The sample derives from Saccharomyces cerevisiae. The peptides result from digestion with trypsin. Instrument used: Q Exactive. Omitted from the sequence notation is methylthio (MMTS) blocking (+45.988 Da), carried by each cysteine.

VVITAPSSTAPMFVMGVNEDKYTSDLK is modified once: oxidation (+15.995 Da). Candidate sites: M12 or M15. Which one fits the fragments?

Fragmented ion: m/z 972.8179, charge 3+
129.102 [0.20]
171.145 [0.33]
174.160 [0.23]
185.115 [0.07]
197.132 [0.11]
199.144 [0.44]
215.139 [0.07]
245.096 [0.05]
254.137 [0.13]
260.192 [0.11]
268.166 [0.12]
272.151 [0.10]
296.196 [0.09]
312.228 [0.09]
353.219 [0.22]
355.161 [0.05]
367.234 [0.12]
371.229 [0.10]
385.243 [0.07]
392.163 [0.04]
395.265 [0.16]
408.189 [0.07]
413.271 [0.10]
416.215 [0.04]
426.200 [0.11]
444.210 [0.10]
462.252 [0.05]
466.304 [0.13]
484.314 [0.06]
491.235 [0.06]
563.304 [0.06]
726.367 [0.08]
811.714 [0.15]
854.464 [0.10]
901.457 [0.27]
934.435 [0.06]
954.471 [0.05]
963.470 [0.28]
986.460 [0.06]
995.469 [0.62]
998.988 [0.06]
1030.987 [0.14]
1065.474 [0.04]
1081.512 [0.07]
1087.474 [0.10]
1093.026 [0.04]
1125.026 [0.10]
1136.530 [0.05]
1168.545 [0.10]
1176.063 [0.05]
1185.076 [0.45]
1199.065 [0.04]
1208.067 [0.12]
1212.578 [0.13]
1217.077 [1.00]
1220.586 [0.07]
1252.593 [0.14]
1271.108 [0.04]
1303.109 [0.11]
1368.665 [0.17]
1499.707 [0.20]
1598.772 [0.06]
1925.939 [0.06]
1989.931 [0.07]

VVITAPSSTAPM(+15.99)FVMGVNEDKYTSDLK, with M12 as the site. Judged by y13 at 1499.707 and y14 at 1598.772, the fit is to M12 and not to M15.

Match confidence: firm, 98%
Peak labels:
ion	m/z
y1-H2O	129.10
b2	199.14
internal IT	215.14
internal PM(+15.99)	245.10
b3	312.23
internal VITA	385.24
internal PM(+15.99)F	392.16
b4-H2O	395.27
internal PSSTA	444.21
y4	462.25
b5-H2O	466.30
b5	484.31
internal PM(+15.99)FV	491.24
y5	563.30
y6	726.37
y7	854.46
y17-CH4SO++	963.47
y17-H2O++	986.46
y17++	995.47
y18-CH4SO++	998.99
y18++	1030.99
y19++	1081.51
y20-CH4SO++	1093.03
y20++	1125.03
y21++	1168.55
y22-CH4SO++	1185.08
y22-H2O++	1208.07
y10	1212.58
y22++	1217.08
y23-CH4SO++	1220.59
y23++	1252.59
y24-CH4SO++	1271.11
y24++	1303.11
y12	1368.67
y13	1499.71
y14	1598.77
y17-CH4SO	1925.94
y17	1989.93